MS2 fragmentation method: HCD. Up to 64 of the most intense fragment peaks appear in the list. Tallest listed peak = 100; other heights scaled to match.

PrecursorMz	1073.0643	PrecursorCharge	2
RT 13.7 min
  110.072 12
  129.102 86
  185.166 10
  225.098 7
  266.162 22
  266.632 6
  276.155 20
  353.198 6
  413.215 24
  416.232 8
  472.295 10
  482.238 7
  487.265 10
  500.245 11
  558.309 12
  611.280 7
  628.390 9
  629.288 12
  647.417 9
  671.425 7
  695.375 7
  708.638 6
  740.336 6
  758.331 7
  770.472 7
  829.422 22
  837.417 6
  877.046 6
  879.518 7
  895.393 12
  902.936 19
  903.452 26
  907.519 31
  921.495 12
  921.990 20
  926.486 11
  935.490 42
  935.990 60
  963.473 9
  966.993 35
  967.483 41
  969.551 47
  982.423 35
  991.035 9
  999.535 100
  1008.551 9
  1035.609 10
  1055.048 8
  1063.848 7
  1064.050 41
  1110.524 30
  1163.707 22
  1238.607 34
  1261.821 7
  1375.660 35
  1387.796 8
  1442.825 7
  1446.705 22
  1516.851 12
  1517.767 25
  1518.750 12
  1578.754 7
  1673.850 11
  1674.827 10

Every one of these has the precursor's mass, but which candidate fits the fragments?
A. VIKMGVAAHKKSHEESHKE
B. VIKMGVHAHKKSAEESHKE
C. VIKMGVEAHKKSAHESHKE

Answer: A, VIKMGVAAHKKSHEESHKE. Matched ions (b and y): 26 for A, 17 for B and 14 for C.

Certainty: 99%
Fragment ions: 110.072 = Imm-H, 185.166 = a(2), 225.098 = int(SH), 266.162 = int(HK), 276.155 = y(2), 413.215 = y(3), 416.232 = int(KMGV), 472.295 = b(4), 482.238 = y(4)-H2O, 500.245 = y(4), 611.280 = y(5)-H2O, 628.390 = b(6), 629.288 = y(5), 758.331 = y(6), 770.472 = b(8), 837.417 = y(15)^2+, 879.518 = a(9), 895.393 = y(7), 902.936 = y(16)^2+, 907.519 = b(9), 926.486 = b(17)-H2O^2+, 935.490 = b(17)^2+, 935.990 = b(17)^2+ isotope, 966.993 = y(17)^2+, 982.423 = y(8), 991.035 = b(18)-NH3^2+, 999.535 = b(18)^2+, 1035.609 = b(10), 1064.050 = precursor-H2O^2+, 1110.524 = y(9), 1163.707 = b(11), 1238.607 = y(10), 1375.660 = y(11), 1387.796 = b(13), 1446.705 = y(12), 1516.851 = b(14), 1517.767 = y(13), 1673.850 = y(15)